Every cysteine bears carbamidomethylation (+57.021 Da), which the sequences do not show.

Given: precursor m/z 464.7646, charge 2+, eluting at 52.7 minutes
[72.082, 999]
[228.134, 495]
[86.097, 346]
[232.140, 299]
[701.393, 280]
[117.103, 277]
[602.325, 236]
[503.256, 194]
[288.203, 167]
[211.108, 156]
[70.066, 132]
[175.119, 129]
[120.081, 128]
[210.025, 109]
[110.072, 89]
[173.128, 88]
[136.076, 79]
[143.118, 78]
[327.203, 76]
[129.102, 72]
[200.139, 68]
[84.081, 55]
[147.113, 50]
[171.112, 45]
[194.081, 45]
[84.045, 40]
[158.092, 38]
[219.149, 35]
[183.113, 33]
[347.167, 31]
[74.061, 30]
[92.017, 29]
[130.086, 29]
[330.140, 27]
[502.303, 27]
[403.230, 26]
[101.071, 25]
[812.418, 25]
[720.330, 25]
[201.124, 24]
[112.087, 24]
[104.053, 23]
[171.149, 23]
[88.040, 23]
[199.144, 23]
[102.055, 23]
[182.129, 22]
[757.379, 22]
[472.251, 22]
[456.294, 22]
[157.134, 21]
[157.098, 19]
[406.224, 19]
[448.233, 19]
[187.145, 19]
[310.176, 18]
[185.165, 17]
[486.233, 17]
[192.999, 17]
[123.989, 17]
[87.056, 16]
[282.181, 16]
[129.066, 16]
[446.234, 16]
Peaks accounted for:
y1 175.119
y2 232.140
y3 347.167
y4 446.234
y5 503.256
y6 602.325
y7 701.393
b2 228.134
b3 327.203
y1-NH3 158.092
y3-NH3 330.140
y5-NH3 486.233
y8-NH3 812.418
y8-H2O++ 406.224
b2-NH3 211.108
b3-NH3 310.176
a2 200.139
int. VG-CO 129.102
int. VG 157.098
int. VV-CO 171.149
int. VV 199.144
imm(V) 72.082
imm(Q-NH3) 84.045
imm(D) 88.040
imm(Q) 101.071
imm(R-NH3) 112.087
Putative peptide: VQVVGVDGR
Match confidence: confident
Modifications: none; Elemental formula: C39H69N13O13; Matched intensity: 60%; Bond coverage: 7 of 8; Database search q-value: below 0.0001; Residues whose order the peaks leave open: V1-Q2

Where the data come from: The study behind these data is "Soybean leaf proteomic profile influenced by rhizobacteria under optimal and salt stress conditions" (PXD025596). Sample origin: Glycine max. The sample: material: leaf; setting: growth chamber, vermiculite; time: 28 days after planting. Digestion of the proteins employed trypsin. The measurements were made on Q Exactive HF.